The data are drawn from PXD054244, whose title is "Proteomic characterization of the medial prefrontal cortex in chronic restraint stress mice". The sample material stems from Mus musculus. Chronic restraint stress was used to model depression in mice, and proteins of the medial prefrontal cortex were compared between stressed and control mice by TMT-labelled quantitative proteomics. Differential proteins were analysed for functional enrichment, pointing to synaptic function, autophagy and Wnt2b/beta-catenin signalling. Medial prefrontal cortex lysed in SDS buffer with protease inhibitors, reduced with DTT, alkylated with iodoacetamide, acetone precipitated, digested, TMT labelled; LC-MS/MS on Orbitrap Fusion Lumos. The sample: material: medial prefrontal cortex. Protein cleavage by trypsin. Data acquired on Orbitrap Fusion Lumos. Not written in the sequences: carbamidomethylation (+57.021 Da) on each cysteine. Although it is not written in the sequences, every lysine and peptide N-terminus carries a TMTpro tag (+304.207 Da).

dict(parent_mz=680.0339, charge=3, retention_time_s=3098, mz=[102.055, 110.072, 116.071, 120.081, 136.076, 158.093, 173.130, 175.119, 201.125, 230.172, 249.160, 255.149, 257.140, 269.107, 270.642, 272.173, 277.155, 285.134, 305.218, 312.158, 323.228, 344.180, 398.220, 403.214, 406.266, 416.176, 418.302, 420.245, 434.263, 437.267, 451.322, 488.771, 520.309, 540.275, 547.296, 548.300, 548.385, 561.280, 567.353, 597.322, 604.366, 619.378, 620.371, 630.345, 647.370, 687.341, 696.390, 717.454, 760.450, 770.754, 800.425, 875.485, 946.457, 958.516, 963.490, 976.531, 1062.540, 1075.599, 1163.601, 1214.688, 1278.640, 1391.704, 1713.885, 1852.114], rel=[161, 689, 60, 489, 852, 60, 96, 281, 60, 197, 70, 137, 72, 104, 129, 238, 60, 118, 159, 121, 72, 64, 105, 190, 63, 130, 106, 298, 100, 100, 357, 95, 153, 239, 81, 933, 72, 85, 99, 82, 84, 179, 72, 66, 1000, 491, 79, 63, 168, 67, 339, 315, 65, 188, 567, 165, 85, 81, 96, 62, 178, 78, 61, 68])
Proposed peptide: DQVLDTVYLFHMPR - 99%
Modified residues: only the fixed ones
Calculated mass: 2037.0678 Da
Explained intensity: 80%
Bonds covered: 13 of 13
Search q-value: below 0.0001
Protein match: PAN2-PAN3 deadenylation complex catalytic subunit Pan2 (Pan2, Q8BGF7)
Residues: 1097-1110
Taxon: Mus musculus
Residues whose order the peaks leave open: none
Fragment matches:
- 110.072: Imm-H
- 120.081: Imm-F
- 136.076: Imm-Y
- 158.093: y1-NH3
- 173.130: int. TV-CO
- 175.119: y1
- 201.125: int. TV
- 249.160: int. YL-CO
- 255.149: y2-NH3
- 257.140: int. FH-CO
- 269.107: int. HM
- 270.642: y4^2
- 272.173: y2
- 277.155: int. YL
- 285.134: int. FH
- 305.218: tag ion
- 398.220: int. LFH
- 403.214: y3
- 416.176: int. FHM
- 420.245: b1
- 520.309: a2
- 540.275: y4
- 548.300: b2
- 561.280: int. YLFH
- 619.378: a3
- 630.345: b3-NH3
- 647.370: b3
- 687.341: y5
- 760.450: b4
- 800.425: y6
- 875.485: b5
- 946.457: y7-NH3
- 958.516: b6-H2O
- 963.490: y7
- 976.531: b6
- 1062.540: y8
- 1075.599: b7
- 1163.601: y9
- 1278.640: y10
- 1391.704: y11